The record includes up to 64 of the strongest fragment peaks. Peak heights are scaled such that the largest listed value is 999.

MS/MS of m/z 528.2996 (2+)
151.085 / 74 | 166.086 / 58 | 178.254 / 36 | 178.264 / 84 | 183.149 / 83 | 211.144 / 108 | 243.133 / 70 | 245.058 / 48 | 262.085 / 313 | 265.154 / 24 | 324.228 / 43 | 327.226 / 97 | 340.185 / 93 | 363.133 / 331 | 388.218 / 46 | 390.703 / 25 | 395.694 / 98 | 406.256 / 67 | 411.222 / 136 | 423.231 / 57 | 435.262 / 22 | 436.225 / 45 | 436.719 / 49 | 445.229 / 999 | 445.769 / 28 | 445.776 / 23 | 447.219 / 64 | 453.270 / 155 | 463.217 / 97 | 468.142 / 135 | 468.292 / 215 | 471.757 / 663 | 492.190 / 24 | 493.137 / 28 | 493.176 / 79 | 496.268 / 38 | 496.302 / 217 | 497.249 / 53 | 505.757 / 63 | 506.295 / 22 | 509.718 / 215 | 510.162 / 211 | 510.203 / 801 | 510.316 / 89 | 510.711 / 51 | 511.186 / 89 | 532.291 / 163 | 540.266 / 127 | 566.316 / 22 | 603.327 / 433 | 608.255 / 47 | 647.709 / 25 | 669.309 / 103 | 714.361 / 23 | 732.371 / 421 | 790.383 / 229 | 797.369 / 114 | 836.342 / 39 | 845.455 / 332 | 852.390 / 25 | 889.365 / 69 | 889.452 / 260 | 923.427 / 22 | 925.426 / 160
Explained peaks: 532.291: y4, 603.327: y5, 732.371: y6, 845.455: y7, 423.231: y7++, 471.757: y8++, 211.144: b2, 324.228: b3, 453.270: b4, 445.776: b8++, 468.292: y4-CH4SO, 714.361: y6-H2O, 435.262: b4-H2O, 506.295: b5-H2O, 183.149: a2, 496.302: p-CH4SO++, 340.185: int. PIE, 411.222: int. PIEA
Candidates, best first:
* LPIEAPIRM(ox) (0.99)
Monoisotopic mass: 1054.5845 Da
Precursor mass error: +0.1 ppm
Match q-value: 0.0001
Protein match: Cytochrome c oxidase subunit 2 (MT-CO2, P00403)
Residues: 144-152

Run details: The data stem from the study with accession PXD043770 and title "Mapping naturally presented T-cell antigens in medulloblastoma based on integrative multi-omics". Species sampled: Homo sapiens. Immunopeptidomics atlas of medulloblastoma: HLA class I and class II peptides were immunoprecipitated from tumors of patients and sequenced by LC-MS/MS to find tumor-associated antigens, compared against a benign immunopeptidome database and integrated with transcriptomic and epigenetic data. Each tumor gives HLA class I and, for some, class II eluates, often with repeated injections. Sample details: material: brain tumor tissue; clinical group: medulloblastoma; extract: HLA class I immunoprecipitation (W6/32). No digest: the peptides were measured without adding a protease. Instrument: Orbitrap Fusion Lumos; fragmentation: CID.